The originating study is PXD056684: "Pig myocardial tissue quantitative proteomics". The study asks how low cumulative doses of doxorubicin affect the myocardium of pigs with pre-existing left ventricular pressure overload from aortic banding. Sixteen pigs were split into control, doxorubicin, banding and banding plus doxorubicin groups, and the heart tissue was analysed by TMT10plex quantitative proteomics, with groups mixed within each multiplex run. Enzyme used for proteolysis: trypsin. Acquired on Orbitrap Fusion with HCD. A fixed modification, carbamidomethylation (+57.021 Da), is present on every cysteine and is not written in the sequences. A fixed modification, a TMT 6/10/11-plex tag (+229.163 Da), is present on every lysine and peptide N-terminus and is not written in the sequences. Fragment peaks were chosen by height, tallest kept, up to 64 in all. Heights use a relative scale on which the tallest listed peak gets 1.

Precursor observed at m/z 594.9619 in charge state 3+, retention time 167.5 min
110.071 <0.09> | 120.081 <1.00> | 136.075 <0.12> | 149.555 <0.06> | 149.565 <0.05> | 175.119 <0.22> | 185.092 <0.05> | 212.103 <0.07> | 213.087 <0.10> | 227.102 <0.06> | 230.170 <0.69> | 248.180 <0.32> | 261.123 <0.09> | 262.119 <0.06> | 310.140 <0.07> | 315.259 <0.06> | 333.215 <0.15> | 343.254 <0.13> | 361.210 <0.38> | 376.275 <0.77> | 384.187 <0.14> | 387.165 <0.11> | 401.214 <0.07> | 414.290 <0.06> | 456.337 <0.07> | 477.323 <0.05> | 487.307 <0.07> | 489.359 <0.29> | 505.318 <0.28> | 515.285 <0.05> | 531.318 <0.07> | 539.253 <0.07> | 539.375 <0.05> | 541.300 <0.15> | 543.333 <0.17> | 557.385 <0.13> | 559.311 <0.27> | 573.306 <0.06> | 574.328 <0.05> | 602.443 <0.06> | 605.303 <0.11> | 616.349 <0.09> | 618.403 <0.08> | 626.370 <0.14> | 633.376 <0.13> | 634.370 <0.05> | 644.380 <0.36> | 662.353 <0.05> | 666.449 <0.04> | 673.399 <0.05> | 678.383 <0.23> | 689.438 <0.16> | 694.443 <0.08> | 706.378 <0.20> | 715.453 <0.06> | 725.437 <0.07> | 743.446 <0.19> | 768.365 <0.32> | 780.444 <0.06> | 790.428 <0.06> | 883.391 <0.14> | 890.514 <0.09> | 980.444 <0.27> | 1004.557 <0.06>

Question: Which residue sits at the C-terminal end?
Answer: Arginine, symbol R.

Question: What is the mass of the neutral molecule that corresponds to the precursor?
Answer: In daltons, 1781.864, from (m/z − 1.00728) × 3.

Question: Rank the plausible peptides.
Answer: MPTFPPDYGFPER (0.99)

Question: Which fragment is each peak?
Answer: immonium F = 120.081 | cleaved tag = 230.170 | b1 = 361.210 | y6 = 768.365 | b3 = 559.311 | y8 = 980.444 | a4 = 678.383 | y1 = 175.119 | b4 = 706.378 | b3-H2O = 541.300 | a1 = 333.215 | y3-NH3 = 384.187 | y7 = 883.391 | immonium Y = 136.075 | y5 = 605.303 | y3 = 401.214 | int PPD = 310.140 | a3 = 531.318 | y9^2+ = 539.253
Probably co-isolated: LAETVFNFQEK (3+), giving y1 = 376.275 | b2 = 414.290 | y2 = 505.318 | b3 = 543.333 | y3 = 633.376 | b4 = 644.380 | b5 = 743.446 | y4 = 780.444 | b6 = 890.514 | b7 = 1004.557